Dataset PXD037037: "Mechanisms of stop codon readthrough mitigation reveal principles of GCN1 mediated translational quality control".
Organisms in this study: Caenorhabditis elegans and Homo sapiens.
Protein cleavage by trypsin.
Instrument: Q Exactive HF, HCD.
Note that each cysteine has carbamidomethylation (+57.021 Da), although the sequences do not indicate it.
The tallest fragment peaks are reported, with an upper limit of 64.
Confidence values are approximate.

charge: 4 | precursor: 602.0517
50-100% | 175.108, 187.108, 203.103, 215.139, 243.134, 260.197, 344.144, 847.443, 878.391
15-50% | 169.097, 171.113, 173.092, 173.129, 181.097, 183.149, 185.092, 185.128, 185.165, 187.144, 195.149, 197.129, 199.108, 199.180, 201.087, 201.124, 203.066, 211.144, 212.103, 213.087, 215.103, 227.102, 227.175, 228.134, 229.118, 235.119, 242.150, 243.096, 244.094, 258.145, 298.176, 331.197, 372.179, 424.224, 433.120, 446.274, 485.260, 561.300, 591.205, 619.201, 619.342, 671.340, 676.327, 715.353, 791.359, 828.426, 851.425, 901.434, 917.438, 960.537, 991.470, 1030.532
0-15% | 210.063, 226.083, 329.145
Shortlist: {"TTITEPHHIWPTLSDDDWIK": "99%"}
PTMs: none
Formula: C110H161N27O34
Calculated monoisotopic mass: 2404.1699 Da
Error: +3.2 ppm
Explained intensity: 33%
Bond coverage: 10 of 19
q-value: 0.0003
Protein: Pre-mRNA-splicing factor 8 homolog (prp-8, P34369)
Position in protein: 1952-1971
Protein's organism: Caenorhabditis elegans
Ion assignments: 175.108 is a2 | 185.092 is b2-H2O | 203.103 is b2 | 260.197 is y2 | 298.176 is b3-H2O | 372.179 is internal-PHH | 433.120 is internal-SDDD | 446.274 is y3 | 485.260 is internal-PHHI | 561.300 is y4 | 671.340 is internal-PHHIW | 676.327 is y5 | 791.359 is y6 | 878.391 is y7 | 917.438 is b8 | 991.470 is y8 | 1030.532 is b9